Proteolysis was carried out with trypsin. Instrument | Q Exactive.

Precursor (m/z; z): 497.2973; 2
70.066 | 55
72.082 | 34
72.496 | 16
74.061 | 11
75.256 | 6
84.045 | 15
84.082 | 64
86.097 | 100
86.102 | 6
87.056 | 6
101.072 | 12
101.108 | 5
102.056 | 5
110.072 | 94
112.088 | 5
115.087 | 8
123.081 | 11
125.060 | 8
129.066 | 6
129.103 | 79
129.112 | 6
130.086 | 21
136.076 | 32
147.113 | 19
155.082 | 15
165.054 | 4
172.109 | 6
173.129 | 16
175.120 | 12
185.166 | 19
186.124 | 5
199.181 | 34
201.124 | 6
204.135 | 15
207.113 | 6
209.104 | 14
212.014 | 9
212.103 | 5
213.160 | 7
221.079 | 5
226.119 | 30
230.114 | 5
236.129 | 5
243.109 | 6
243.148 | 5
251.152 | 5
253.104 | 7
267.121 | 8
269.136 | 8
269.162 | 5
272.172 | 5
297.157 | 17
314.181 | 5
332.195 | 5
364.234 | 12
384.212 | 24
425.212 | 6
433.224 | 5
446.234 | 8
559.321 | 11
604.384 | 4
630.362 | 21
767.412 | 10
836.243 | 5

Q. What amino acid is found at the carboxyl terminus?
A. K, that is, lysine.

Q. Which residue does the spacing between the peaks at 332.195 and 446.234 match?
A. gap=114.039; residue=asparagine (N); residue mass=114.043

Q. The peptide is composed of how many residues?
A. The peptide has 9 residues.

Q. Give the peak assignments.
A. 84.045 = imm. Q-17; 84.082 = imm. K-17; 86.097 = imm. L/I; 87.056 = imm. N; 101.072 = imm. Q; 101.108 = imm. K; 110.072 = imm. H; 129.103 = y1-18; 130.086 = y1-17; 147.113 = y1; 186.124 = y2-18; 199.181 = a2; 204.135 = y2; 314.181 = y3-18; 332.195 = y3; 364.234 = b3; 384.212 = y7^2; 446.234 = y4; 559.321 = y5; 630.362 = y6; 767.412 = y7

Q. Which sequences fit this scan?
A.
#1 LLHALNQGK | 99%

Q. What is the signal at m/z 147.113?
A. What appears at m/z 147.113 is y1, namely the last residue (K), charge 1+.